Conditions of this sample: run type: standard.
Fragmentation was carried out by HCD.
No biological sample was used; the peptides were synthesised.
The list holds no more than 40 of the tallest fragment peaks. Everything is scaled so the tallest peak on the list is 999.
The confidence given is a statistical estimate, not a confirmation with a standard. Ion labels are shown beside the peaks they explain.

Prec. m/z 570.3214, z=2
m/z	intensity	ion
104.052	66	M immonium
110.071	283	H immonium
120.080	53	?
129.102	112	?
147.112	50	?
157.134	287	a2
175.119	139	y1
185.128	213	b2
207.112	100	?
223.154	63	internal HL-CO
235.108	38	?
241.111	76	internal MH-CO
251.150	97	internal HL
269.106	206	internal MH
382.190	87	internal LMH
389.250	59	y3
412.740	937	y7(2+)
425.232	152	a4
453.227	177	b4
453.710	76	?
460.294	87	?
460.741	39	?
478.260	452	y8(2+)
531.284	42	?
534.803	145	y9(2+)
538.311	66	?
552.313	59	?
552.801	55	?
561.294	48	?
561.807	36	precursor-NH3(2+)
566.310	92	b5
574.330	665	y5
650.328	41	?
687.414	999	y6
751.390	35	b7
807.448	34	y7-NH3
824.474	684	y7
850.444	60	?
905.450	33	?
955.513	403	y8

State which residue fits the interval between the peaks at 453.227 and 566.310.
Spacing 113.083 -> leucine or isoleucine (L/I), residue mass 113.084.

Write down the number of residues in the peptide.
A total of 10 residues.

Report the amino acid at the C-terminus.
The residue is arginine (R).

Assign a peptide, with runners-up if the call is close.
ALMHLNATLR
Match probability: 99%
Close rivals: none

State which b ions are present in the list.
b2, b4, b5 and b7.